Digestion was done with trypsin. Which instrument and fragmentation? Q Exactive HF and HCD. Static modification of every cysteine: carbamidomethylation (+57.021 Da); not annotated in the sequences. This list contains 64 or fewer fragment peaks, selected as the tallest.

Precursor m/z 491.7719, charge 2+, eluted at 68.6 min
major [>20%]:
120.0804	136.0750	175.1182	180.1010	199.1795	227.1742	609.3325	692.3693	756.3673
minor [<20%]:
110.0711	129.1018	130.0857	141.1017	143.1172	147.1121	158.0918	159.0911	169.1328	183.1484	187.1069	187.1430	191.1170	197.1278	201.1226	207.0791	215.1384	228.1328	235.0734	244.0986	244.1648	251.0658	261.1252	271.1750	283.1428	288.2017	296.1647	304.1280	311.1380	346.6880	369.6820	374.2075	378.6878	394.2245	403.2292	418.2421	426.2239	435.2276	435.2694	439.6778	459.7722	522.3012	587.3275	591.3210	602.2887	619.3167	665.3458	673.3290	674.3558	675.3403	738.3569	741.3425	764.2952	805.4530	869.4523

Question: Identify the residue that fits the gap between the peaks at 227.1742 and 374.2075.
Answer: The gap is 147.0333, which matches methionine (M) with oxidation, residue mass 147.0354.

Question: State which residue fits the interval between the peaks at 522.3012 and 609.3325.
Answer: Between the peaks lies a gap of 87.0313, matching serine (S), for which the residue mass is 87.0320.

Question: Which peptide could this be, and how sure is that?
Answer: LLM(+15.99)SSFIR, probability 99%

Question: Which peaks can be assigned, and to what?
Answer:
imm F 120.0804
y(1)-NH3 158.0918
y(1) 175.1182
a(2) 199.1795
internal M(+15.99)S-CO 207.0791
b(2) 227.1742
internal M(+15.99)S 235.0734
internal LM(+15.99) 261.1252
y(2)-NH3 271.1750
y(2) 288.2017
y(5)-H2O^2 296.1647
y(6)-CH4SO^2 346.6880
y(6)-H2O^2 369.6820
b(3) 374.2075
y(6)^2 378.6878
y(7)-CH4SO^2 403.2292
y(3)-NH3 418.2421
y(7)-H2O^2 426.2239
y(7)^2 435.2276
y(3) 435.2694
prec-CH4SO^2 459.7722
y(4) 522.3012
y(5)-H2O 591.3210
y(5) 609.3325
y(6)-CH4SO 692.3693
y(6)-H2O 738.3569
y(6) 756.3673
y(7)-CH4SO 805.4530
y(7) 869.4523

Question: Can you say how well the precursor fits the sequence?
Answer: By calculation the m/z is 491.7731, which means an error of -2.5 ppm.

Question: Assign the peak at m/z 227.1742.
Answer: The signal at m/z 227.1742 corresponds to b(2), namely the first 2 residues (LL), charge 1+.

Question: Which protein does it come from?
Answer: Protein CHAPERONE-LIKE PROTEIN OF POR1, chloroplastic (CPP1, Q9FN50, Arabidopsis thaliana), residues 112 to 119.